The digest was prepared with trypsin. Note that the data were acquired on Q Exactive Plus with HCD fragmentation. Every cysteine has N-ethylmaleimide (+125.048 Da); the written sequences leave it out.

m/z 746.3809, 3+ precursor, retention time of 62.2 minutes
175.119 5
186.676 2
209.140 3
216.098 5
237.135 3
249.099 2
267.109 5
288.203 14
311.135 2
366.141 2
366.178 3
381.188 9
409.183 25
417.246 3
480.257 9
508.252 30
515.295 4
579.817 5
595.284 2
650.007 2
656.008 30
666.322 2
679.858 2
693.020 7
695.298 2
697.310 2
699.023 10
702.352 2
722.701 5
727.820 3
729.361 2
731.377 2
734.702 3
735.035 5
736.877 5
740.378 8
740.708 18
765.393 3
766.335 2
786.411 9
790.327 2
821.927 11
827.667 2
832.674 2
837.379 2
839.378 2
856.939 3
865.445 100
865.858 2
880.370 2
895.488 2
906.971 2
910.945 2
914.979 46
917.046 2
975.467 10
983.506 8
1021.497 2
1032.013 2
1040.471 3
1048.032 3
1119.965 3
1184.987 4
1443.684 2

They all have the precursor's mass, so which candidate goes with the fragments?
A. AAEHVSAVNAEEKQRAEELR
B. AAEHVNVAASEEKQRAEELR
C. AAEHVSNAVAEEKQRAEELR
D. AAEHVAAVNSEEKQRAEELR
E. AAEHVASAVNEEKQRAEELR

Result: A, AAEHVSAVNAEEKQRAEELR. The matched b and y ions number 21 for A, 14 for B, 17 for C, 14 for D and 16 for E.

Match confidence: very strong, 99%
Peak labels: [(175.119, "y1+"), (209.140, "int(HV-CO)"), (237.135, "int(HV)"), (249.099, "int(EH-H2O)"), (267.109, "int(EH)"), (288.203, "y2+"), (366.178, "int(EHV)"), (381.188, "a4+"), (409.183, "b4+"), (417.246, "y3+"), (480.257, "a5+"), (508.252, "b5+"), (515.295, "y8++"), (579.817, "y9++"), (595.284, "b6+"), (656.008, "y17+++"), (666.322, "b7+"), (679.858, "y11++"), (699.023, "y18+++"), (722.701, "y19+++"), (736.877, "y12++"), (740.378, "precursor-H2O+++"), (740.708, "precursor-NH3+++"), (765.393, "b8+"), (786.411, "y13++"), (821.927, "y14++"), (856.939, "y15-NH3++"), (865.445, "y15++"), (910.945, "b17++"), (914.979, "y16++"), (975.467, "b18++"), (983.506, "y17++"), (1032.013, "b19++"), (1048.032, "y18++")]